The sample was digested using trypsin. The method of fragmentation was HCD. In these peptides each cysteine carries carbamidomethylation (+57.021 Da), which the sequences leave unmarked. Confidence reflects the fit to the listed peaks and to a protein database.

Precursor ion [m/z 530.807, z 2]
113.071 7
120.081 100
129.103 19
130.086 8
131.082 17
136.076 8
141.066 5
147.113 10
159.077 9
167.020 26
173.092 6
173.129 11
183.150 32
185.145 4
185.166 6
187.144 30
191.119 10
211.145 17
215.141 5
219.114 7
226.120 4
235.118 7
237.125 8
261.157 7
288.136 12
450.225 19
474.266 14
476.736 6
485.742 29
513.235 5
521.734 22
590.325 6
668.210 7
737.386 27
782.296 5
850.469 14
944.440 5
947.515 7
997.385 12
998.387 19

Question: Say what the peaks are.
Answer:
147.113,y1
261.157,y2
737.386,y6
850.469,y7
947.515,y8
474.266,y8²⁺
211.145,b2
129.103,y1-H2O
130.086,y1-NH3
183.150,a2
120.081,F immonium

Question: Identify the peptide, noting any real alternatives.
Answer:
* LPIFETVNK (prob. 0.99)

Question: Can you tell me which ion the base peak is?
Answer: The peak at m/z 120.081 is F immonium: the immonium ion of phenylalanine.

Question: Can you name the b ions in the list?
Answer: b2.

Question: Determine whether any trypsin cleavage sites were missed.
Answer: No missed cleavages.

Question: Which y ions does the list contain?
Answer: y1, y2, y6, y7 and y8.